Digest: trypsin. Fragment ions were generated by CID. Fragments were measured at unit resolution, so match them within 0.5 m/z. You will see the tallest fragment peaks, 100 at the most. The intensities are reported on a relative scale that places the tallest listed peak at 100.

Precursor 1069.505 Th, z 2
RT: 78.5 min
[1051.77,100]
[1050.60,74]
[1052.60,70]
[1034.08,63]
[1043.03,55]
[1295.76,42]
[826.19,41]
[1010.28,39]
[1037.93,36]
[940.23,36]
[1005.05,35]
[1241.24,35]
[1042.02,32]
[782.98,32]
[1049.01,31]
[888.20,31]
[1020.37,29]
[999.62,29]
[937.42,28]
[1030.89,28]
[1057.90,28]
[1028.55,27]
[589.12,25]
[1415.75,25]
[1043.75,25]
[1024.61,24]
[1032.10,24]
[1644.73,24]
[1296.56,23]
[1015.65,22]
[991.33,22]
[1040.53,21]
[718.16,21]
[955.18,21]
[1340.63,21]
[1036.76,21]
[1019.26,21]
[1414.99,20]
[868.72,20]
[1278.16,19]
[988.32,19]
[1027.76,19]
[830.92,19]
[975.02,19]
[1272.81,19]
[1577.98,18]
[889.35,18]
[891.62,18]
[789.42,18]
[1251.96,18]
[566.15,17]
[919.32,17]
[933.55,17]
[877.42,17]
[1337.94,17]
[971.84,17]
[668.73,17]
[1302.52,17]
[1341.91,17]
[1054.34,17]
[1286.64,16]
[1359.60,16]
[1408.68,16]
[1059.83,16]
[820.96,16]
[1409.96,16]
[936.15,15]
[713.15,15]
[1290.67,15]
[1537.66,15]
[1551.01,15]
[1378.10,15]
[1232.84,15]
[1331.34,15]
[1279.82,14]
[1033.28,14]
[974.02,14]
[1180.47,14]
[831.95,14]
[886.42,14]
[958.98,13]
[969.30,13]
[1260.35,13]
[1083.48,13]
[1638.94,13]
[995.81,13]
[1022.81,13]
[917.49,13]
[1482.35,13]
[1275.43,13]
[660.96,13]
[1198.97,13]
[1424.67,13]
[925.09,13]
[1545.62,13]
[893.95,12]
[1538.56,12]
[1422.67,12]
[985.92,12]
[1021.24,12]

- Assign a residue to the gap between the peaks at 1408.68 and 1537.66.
  Observed difference: 128.98. Matching residue: glutamate (E). Residue mass: 129.04.

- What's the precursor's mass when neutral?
  (m/z − 1.00728) × 2 = 2136.995 Da.

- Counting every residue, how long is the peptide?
  Residues: 18.

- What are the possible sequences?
  QLEETEIDEYVAEIEAEK
Assignment confidence: near certain, 99%
Close rivals: none close

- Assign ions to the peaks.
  [(589.12, "y(5)"), (713.15, "b(6)-NH3"), (718.16, "y(6)"), (789.42, "y(7)"), (888.20, "y(8)"), (889.35, "y(8) M+1"), (1051.77, "y(9)"), (1052.60, "y(9) M+1"), (1180.47, "y(10)"), (1295.76, "y(11)"), (1408.68, "y(12)"), (1537.66, "y(13)"), (1538.56, "y(13) M+1"), (1638.94, "y(14)"), (1644.73, "b(14)-H2O")]